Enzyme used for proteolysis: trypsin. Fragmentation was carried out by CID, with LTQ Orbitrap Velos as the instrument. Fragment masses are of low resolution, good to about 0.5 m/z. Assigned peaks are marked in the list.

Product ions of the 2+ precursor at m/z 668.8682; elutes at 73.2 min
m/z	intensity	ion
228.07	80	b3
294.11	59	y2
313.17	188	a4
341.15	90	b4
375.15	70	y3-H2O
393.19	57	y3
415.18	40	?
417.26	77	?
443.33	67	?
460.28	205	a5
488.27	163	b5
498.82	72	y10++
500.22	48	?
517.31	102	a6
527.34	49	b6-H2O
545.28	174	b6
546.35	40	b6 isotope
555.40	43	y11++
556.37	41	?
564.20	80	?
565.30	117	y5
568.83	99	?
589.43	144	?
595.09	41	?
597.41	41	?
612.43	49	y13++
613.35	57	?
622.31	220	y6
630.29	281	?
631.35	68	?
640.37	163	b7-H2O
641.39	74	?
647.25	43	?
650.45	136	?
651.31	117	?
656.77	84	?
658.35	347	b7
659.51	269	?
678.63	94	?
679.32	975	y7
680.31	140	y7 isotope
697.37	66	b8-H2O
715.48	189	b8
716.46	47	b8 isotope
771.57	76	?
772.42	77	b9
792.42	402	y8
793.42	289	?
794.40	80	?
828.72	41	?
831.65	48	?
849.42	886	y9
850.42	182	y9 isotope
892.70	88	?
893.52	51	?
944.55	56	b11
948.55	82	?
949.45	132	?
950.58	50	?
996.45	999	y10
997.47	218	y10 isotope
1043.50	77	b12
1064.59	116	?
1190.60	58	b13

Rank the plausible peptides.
{"LGGIFGIGGGDVFK": "99%"}

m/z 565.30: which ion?
Ion: y5. m/z: 565.30. Corresponds to the last 5 residues (GDVFK), charge 1+.

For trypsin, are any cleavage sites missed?
Zero missed sites.

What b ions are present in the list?
b3, b4, b5, b6, b7, b8, b9, b11, b12 and b13.

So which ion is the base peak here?
m/z 996.45, ion y10, the last 10 residues (FGIGGGDVFK), charge 1+.